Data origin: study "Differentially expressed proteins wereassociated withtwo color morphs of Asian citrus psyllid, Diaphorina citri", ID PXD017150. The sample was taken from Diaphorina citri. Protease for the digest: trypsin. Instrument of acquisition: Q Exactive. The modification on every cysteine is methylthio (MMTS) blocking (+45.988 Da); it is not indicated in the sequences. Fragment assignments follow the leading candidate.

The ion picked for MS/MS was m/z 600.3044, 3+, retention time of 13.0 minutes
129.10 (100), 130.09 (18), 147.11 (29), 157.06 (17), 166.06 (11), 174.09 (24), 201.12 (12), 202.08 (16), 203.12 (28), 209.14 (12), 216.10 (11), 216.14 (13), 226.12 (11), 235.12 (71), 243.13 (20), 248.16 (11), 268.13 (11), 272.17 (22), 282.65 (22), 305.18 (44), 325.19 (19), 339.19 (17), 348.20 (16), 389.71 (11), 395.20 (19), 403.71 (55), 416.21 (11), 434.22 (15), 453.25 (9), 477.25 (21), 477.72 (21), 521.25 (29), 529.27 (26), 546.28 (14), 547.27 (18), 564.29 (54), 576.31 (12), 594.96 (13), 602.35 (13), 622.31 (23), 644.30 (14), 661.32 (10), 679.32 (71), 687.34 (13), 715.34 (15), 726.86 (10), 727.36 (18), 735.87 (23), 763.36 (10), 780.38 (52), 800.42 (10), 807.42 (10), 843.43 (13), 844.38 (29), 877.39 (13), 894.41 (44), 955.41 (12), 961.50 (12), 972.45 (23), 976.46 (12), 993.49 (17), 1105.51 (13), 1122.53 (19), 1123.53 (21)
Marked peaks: 147.11: y1; 248.16: y2; 305.18: y3; 434.22: y4; 521.25: y5; 622.31: y6; 679.32: y7; 780.38: y8; 894.41: y9; 993.49: y10; 1122.53: y11; 202.08: b2; 564.29: b5; 282.65: b5++; 339.19: b6++; 403.71: b7++; 453.25: b8++; 129.10: y1-H2O; 130.09: y1-NH3; 416.21: y4-H2O; 661.32: y7-H2O; 877.39: y9-NH3; 976.46: y10-NH3; 1105.51: y11-NH3; 726.86: y14-NH3++; 546.28: b5-H2O; 547.27: b5-NH3; 395.20: b7-NH3++; 174.09: a2; 216.10: int. NT; 216.14: int. SK; 235.12: int. PH; 243.13: int. IE; 348.20: int. PHI; 477.25: int. PHIE; 727.36: y14-NH3++ iso1; 1123.53: y11 iso1
Putative IDs:
- NSKPHIEVNTGTSEGTK (0.99)
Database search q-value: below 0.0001; From protein: LOW QUALITY PROTEIN: endoplasmic reticulum chaperone BiP-like (LOC103513817, A0A1S3D8X3); Protein positions: 125-141; Species: Diaphorina citri; Order not shown by the fragments: N1-S2, K3-H5